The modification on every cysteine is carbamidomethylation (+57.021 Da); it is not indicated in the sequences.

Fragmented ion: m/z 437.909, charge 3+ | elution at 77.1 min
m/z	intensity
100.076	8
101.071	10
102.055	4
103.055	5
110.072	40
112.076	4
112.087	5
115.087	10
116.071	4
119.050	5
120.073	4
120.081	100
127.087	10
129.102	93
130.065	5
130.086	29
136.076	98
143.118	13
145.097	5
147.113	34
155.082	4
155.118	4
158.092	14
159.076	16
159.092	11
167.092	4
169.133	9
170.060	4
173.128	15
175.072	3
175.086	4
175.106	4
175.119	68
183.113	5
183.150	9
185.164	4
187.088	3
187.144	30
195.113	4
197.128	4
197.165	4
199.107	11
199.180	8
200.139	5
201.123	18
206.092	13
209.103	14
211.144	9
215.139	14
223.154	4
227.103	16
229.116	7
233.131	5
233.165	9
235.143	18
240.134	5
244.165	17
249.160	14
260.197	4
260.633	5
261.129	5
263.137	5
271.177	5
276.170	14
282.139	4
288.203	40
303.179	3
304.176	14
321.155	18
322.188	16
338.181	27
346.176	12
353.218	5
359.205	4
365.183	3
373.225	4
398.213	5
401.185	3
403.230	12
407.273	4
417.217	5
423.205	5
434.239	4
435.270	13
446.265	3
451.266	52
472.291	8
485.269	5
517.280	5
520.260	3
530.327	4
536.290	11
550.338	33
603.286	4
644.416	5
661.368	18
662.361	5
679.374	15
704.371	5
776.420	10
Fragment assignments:
y1 175.119
y2 338.181
y3 451.266
y4 550.338
y5 679.374
y6 776.420
b2 276.170
b3 423.205
b4 536.290
y1-17 158.092
y2-17 321.155
y3-17 434.239
y5-18 661.368
b3-64 359.205
b4-64 472.291
immonium E 102.055
immonium R-17 112.087
immonium F 120.081
immonium Y 136.076
Candidate sequences:
- FKM(ox)LPEVLYR, probability 0.99
Formula: C62H98N14O15S
Protein: Leucine-rich repeat-containing protein 40 (LRRC40, Q9H9A6)
Residues: 507-516
Taxon: Homo sapiens
Neutral mass: 1310.705 Da

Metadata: The sample was taken from Homo sapiens. The protease here was trypsin. These are HCD spectra.